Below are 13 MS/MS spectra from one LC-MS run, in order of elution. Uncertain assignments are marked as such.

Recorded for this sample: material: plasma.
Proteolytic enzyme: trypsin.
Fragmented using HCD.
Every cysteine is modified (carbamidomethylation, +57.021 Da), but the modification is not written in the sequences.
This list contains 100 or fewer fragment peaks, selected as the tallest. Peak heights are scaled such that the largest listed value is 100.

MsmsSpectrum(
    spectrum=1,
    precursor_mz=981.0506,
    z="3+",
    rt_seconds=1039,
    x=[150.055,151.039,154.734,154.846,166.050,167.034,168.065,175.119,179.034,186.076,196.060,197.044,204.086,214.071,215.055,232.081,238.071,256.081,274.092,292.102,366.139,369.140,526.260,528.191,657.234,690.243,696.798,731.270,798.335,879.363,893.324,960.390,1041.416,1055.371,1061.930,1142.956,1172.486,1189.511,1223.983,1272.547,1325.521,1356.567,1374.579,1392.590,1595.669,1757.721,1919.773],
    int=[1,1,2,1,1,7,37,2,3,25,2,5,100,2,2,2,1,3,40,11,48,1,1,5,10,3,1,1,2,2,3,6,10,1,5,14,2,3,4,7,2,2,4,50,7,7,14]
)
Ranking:
1. EEQYN[Glycan:HexNAc4Hex4NeuAc1]STYR [probable, 90%]
Modifications: an N-glycan of composition HexNAc4Hex4NeuAc1 on N5; Elemental formula: C117H181N19O68; Monoisotopic mass: 2940.1289 Da; Precursor neutral mass: 2940.130 Da
Peak annotations: y1 175.119, y4 526.260, b3-H2O 369.140, ox HexNAc-2H2O 168.065, ox HexNAc-H2O 186.076, ox HexNAc 204.086, ox NeuAc-H2O 274.092, ox NeuAc 292.102, ox HexHexNAc 366.139, ox Hex2HexNAc 528.191, ox HexHexNAcNeuAc 657.234, Y1++ 696.798, Y2++ 798.335, Y3++ 879.363, Y4++ 960.390, Y5++ 1041.416, Y0 1189.511, Y1 1392.590, Y2 1595.669, Y3 1757.721, Y4 1919.773

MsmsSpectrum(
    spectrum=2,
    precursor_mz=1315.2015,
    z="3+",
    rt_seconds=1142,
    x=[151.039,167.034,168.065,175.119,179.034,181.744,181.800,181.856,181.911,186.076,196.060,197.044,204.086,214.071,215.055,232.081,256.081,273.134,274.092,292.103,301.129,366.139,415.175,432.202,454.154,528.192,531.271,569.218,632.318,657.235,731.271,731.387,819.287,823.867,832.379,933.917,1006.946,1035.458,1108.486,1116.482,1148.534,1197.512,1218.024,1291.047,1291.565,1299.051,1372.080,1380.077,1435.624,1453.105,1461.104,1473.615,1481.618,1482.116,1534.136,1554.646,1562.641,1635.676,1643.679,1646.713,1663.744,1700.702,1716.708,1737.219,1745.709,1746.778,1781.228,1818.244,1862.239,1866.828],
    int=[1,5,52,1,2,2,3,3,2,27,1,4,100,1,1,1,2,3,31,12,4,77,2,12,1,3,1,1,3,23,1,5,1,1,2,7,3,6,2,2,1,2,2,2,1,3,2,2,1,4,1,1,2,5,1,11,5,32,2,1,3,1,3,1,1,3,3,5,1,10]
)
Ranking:
1. HYTNSSQDVTVPCR, glycosylated (about 2280 Da of glycan, composition uncertain) [probable, 90%]
Precursor neutral mass: 3942.583 Da
Peak annotations: y1 175.119, y3 432.202, y4 531.271, y5 632.318, y6 731.387, y10 1148.534, b2 301.129, y3-NH3 415.175, a2 273.134, ox HexNAc-2H2O 168.065, ox HexNAc-H2O 186.076, ox HexNAc 204.086, ox HexHexNAc 366.139, ox Hex2HexNAc 528.192, Y0++ 832.379, Y1++ 933.917, Y1+Fuc++ 1006.946, Y2++ 1035.458, Y2+Fuc++ 1108.486, Y3++ 1116.482, Y4++ 1197.512, Y0 1663.744, Y1 1866.828

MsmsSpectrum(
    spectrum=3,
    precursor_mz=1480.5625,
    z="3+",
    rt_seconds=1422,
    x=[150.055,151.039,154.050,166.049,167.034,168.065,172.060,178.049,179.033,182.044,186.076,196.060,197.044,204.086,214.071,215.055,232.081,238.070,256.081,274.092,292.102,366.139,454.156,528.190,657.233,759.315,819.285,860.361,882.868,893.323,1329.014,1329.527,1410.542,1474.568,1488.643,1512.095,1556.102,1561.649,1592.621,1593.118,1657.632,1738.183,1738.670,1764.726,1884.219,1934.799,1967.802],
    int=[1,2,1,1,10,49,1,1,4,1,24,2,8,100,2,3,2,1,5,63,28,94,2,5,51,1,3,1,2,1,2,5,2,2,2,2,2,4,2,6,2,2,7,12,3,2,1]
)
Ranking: unknown
Precursor neutral mass: 4438.666 Da

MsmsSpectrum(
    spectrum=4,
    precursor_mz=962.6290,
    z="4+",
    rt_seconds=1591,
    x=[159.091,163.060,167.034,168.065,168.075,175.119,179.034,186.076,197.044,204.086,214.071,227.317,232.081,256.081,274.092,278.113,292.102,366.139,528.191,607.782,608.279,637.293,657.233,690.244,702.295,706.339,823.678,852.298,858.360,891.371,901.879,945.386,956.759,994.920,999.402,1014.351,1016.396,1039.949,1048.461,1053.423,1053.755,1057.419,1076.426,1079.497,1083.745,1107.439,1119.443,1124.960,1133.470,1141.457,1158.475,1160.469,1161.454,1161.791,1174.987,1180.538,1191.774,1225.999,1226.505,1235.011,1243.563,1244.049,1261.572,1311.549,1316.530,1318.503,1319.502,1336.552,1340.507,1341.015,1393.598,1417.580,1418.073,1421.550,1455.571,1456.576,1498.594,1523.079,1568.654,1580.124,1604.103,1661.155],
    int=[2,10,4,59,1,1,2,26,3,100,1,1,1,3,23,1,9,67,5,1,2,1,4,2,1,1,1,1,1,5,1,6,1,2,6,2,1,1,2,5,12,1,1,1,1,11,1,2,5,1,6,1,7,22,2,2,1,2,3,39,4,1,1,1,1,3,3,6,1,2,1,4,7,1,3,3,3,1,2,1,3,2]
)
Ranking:
1. YNWSFIHCPACQCNGHSK plus an N-glycan near 1582 Da; its composition is open [probable, 90%]
Precursor neutral mass: 3846.487 Da
Peak annotations: y6 702.295, y10 1158.475, y11 1318.503, y12 1455.571, y13 1568.654, y14++ 858.360, y15++ 901.879, y16++ 994.920, b2 278.113, y10-NH3 1141.457, ox HexNAc-2H2O 168.065, ox HexNAc-H2O 186.076, ox HexNAc 204.086, ox HexHexNAc 366.139, ox Hex2HexNAc 528.191, Y1+++ 823.678, Y2+++ 891.371, Y3+++ 945.386, Y4+++ 999.402, Y5+++ 1053.423, Y0++ 1133.470, Y1++ 1235.011, Y2++ 1336.552, Y3++ 1417.580, Y4++ 1498.594, imm(W) 159.091, Y5+++ M+1 1053.755, y11 M+1 1319.502, Y3++ M+1 1418.073, y12 M+1 1456.576

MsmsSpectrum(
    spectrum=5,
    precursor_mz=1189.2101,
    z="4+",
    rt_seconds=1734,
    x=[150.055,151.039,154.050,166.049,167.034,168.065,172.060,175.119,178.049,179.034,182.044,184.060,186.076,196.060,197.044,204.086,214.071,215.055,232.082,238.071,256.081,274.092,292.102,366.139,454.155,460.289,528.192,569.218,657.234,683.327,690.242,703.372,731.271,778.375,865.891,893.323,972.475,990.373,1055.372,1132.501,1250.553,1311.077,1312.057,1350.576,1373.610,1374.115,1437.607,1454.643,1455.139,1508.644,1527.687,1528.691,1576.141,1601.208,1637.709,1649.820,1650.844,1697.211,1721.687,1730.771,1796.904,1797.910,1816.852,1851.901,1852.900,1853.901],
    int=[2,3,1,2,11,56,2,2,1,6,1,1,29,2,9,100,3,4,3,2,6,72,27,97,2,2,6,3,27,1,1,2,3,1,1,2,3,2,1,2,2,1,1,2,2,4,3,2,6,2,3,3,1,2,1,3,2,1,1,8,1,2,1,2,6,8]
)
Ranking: none found
Precursor neutral mass: 4752.811 Da

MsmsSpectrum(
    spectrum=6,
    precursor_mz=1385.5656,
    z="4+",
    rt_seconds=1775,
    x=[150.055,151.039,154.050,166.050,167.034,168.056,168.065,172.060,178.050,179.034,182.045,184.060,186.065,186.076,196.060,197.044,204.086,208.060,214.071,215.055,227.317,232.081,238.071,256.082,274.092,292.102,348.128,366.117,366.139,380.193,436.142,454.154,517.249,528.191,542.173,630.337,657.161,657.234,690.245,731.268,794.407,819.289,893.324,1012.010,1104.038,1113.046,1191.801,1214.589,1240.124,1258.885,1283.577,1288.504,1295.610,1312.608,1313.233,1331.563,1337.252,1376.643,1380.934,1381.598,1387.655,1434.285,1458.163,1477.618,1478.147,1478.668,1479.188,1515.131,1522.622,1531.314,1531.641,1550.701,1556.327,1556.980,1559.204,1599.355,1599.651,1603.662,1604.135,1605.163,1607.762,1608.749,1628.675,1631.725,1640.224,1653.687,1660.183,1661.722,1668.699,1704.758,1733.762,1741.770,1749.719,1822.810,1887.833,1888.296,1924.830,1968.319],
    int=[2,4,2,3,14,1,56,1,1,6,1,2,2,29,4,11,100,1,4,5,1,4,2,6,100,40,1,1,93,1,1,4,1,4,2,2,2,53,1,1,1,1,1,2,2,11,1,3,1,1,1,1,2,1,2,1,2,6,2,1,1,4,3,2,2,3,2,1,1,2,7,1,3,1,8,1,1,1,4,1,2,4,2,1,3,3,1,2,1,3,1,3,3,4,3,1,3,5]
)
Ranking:
1. ELHHLQEQN[Glycan:HexNAc6Hex7NeuAc4]VSNAFLDK [probable, 90%]
Modifications: an N-glycan of composition HexNAc6Hex7NeuAc4 on N9; Elemental formula: C222H352N36O126; Monoisotopic mass: 5538.2243 Da; Precursor neutral mass: 5538.233 Da
Peak annotations: y7 794.407, b3 380.193, b4 517.249, b5 630.337, ox HexNAc-2H2O 168.065, ox HexNAc-H2O 186.076, ox HexNAc 204.086, ox NeuAc-H2O 274.092, ox NeuAc 292.102, ox HexHexNAc 366.139, ox Hex2HexNAc 528.191, ox HexHexNAcNeuAc 657.234, Y1++ 1113.046, Y2++ 1214.589, Y3++ 1295.610, Y4++ 1376.643

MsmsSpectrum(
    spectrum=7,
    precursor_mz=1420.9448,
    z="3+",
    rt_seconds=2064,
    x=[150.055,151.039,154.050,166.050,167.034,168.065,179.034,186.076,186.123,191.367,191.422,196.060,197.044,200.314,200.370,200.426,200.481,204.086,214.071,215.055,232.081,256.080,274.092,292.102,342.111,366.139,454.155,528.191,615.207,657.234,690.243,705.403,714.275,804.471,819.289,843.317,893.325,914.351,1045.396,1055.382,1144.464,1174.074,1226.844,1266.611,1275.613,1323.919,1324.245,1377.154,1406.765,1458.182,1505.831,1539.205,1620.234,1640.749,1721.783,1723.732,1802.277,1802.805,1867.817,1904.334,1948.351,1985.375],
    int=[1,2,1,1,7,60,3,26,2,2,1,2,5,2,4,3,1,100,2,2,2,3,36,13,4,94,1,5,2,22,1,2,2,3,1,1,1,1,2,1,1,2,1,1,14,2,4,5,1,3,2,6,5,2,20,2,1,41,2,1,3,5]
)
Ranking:
1. LAGKPTHVN[Glycan:HexNAc4Hex5NeuAc1]VSVVMAEVDGTCY [probable, 90%]
Modifications: an N-glycan of composition HexNAc4Hex5NeuAc1 on N9; Elemental formula: C174H282N32O86S2; Monoisotopic mass: 4259.8118 Da; Precursor neutral mass: 4259.813 Da
Peak annotations: y2 342.111, y5 615.207, y6 714.275, y7 843.317, y8 914.351, y9 1045.396, y10 1144.464, b7 705.403, b8 804.471, ox HexNAc-2H2O 168.065, ox HexNAc-H2O 186.076, ox HexNAc 204.086, ox NeuAc-H2O 274.092, ox NeuAc 292.102, ox HexHexNAc 366.139, ox Hex2HexNAc 528.191, ox HexHexNAcNeuAc 657.234, Y0++ 1174.074, Y1++ 1275.613, Y2++ 1377.154, Y3++ 1458.182, Y4++ 1539.205, Y5++ 1620.234, internal-GK 186.123

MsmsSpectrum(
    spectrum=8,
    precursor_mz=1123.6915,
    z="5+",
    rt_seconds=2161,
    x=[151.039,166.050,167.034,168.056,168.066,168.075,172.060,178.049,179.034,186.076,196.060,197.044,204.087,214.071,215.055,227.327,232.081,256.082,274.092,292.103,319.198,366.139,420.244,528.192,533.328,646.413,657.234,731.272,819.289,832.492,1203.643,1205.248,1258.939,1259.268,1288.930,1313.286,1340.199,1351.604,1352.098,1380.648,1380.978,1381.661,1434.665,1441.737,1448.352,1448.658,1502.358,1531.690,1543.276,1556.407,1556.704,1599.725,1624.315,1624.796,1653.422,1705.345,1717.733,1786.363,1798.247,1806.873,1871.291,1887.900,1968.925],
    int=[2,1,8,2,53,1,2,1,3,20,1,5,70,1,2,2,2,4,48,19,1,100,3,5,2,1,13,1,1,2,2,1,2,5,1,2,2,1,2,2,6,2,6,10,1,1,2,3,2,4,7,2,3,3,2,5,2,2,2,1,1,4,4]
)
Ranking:
1. MVSHHN[Glycan:HexNAc6Hex7NeuAc2]LTTGATLINEQWLLTTAK [probable, 90%]
Modifications: an N-glycan of composition HexNAc6Hex7NeuAc2 on N6; Elemental formula: C230H373N41O117S; Monoisotopic mass: 5613.4219 Da; Precursor neutral mass: 5613.421 Da
Peak annotations: y3 319.198, y4 420.244, y5 533.328, y6 646.413, y7 832.492, y10 1203.643, ox HexNAc-2H2O 168.066, ox HexNAc-H2O 186.076, ox HexNAc 204.087, ox NeuAc-H2O 274.092, ox NeuAc 292.103, ox HexHexNAc 366.139, ox Hex2HexNAc 528.192, ox HexHexNAcNeuAc 657.234, Y0++ 1340.199, Y1++ 1441.737, Y2++ 1543.276, Y3++ 1624.315, Y4++ 1705.345, Y5++ 1786.363

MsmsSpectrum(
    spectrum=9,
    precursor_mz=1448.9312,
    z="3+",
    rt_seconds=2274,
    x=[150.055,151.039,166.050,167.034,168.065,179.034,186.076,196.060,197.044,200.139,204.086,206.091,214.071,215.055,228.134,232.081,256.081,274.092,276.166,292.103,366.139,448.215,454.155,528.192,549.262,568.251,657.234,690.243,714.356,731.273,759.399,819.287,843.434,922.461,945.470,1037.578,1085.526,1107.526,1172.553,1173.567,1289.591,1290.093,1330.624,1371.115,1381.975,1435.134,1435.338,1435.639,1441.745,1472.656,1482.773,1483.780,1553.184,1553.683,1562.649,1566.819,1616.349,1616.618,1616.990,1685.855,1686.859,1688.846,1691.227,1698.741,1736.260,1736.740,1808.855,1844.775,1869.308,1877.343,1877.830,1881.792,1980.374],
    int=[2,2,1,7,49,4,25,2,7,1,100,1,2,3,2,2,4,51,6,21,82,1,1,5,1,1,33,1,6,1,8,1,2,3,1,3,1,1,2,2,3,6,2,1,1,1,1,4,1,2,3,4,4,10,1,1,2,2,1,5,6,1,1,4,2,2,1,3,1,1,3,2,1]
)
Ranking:
1. N[Glycan:HexNAc5Hex6NeuAc3]LSMPLLPADFHK via the M+1 peak [probable, 90%]
Modifications: an N-glycan of composition HexNAc5Hex6NeuAc3 on N1; Elemental formula: C177H283N25O97S; Monoisotopic mass: 4342.7701 Da; Precursor neutral mass: 4343.772 Da (M+1 peak)
Peak annotations: y6 714.356, y9 1037.578, b2 228.134, a2 200.139, ox HexNAc-2H2O 168.065, ox HexNAc-H2O 186.076, ox HexNAc 204.086, ox NeuAc-H2O 274.092, ox NeuAc 292.103, ox HexHexNAc 366.139, ox Hex2HexNAc 528.192, ox HexHexNAcNeuAc 657.234, Y1++ 843.434, Y0 1482.773, Y1 1685.855, internal-PADFH 568.251, Y0 M+1 1483.780, Y1 M+1 1686.859

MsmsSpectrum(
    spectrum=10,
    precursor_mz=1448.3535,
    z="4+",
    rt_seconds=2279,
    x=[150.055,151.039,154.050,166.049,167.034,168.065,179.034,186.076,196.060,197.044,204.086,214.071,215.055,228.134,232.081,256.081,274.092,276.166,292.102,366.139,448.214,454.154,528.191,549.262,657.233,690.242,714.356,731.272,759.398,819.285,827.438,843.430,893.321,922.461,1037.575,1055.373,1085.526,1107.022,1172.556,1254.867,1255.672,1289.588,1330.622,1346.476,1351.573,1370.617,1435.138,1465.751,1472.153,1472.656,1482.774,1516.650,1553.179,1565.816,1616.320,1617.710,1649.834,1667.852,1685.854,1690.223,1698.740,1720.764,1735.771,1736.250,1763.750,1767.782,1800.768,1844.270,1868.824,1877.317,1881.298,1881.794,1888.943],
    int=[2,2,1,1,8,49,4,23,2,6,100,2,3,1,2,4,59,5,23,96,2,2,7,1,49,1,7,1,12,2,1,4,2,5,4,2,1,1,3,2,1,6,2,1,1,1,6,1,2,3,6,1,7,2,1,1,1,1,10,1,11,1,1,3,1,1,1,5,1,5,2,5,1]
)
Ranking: not identified
Precursor neutral mass: 5789.385 Da

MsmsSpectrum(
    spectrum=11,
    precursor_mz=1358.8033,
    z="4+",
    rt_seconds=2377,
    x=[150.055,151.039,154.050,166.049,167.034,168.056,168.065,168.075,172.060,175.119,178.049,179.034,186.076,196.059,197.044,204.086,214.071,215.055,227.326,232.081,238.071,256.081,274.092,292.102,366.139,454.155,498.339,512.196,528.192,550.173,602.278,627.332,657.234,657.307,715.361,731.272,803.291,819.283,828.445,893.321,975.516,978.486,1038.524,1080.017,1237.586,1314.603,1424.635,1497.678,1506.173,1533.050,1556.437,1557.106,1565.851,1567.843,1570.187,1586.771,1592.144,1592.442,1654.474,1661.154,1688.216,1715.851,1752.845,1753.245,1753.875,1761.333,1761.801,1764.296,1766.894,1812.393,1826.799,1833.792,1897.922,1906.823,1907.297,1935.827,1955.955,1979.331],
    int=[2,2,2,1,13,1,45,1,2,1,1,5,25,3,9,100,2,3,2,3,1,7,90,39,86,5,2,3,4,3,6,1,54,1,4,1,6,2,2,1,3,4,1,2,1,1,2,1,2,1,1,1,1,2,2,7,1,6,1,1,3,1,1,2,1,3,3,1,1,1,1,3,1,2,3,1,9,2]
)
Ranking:
1. YTGNASALFILPDQDK carrying about 3679 Da of N-glycan of unsettled composition [probable, 90%]
Precursor neutral mass: 5431.184 Da
Peak annotations: y5 602.278, y6 715.361, y7 828.445, y8 975.516, b10 1038.524, ox HexNAc-2H2O 168.065, ox HexNAc-H2O 186.076, ox HexNAc 204.086, ox NeuAc-H2O 274.092, ox NeuAc 292.102, ox HexHexNAc 366.139, ox Hex2HexNAc 528.192, ox HexHexNAcNeuAc 657.234, Y1++ 978.486, Y2++ 1080.017, Y1 1955.955

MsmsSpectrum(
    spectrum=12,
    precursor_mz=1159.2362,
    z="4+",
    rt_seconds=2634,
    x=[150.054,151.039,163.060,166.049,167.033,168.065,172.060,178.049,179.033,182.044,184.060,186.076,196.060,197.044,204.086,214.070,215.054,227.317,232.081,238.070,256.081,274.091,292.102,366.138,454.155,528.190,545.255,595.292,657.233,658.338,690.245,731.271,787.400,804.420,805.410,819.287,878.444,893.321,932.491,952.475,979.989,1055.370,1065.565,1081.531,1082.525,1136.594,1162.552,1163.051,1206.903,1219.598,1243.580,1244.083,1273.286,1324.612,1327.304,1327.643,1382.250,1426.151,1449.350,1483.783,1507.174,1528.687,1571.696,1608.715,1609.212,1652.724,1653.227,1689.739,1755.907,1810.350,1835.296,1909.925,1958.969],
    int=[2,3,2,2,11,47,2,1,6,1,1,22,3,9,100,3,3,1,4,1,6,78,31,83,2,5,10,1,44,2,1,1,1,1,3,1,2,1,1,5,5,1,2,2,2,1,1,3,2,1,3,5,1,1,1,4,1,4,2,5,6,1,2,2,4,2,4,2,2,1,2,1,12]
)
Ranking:
1. YLGNATAIFFLPDEGK carrying about 2878 Da of N-glycan of unsettled composition [probable, 90%]
Precursor neutral mass: 4632.916 Da
Peak annotations: y5 545.255, y6 658.338, y7 805.410, y8 952.475, y9 1065.565, y10 1136.594, b8 804.420, b8-NH3 787.400, b10-NH3 1081.531, ox HexNAc-2H2O 168.065, ox HexNAc-H2O 186.076, ox HexNAc 204.086, ox NeuAc-H2O 274.091, ox NeuAc 292.102, ox HexHexNAc 366.138, ox Hex2HexNAc 528.190, ox HexHexNAcNeuAc 657.233, Y0++ 878.444, Y1++ 979.989, Y3++ 1162.552, Y4++ 1243.580, Y5++ 1324.612, Y1 1958.969, Y3++ M+1 1163.051, Y4++ M+1 1244.083

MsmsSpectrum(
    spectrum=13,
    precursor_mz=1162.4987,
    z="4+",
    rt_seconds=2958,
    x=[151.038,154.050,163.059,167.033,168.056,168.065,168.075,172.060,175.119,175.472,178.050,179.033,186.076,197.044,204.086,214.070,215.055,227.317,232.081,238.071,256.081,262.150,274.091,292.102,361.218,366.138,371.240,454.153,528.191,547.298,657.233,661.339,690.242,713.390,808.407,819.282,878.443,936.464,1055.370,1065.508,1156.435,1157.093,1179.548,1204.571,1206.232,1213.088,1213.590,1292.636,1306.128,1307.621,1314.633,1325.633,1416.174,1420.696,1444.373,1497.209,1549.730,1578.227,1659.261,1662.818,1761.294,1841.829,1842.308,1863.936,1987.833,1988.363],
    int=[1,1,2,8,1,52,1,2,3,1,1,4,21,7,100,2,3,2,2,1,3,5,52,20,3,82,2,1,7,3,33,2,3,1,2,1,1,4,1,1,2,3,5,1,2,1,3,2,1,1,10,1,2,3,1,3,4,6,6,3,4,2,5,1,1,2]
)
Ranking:
1. M[Oxidation]LNTSSLLEQLNEQFNWVSR, glycosylated (about 2222 Da of glycan, composition uncertain) [probable, 90%]
Precursor neutral mass: 4645.966 Da
Peak annotations: y1 175.119, y2 262.150, y3 361.218, y4 547.298, y5 661.339, y6 808.407, y7 936.464, y8 1065.508, y9 1179.548, y10 1292.636, y11 1420.696, y12 1549.730, y13 1662.818, ox HexNAc-2H2O 168.065, ox HexNAc-H2O 186.076, ox HexNAc 204.086, ox NeuAc-H2O 274.091, ox NeuAc 292.102, ox HexHexNAc 366.138, ox Hex2HexNAc 528.191, ox HexHexNAcNeuAc 657.233, Y0++ 1213.088, Y1++ 1314.633, Y2++ 1416.174, Y4++ 1578.227, Y5++ 1659.261, Y0++ M+1 1213.590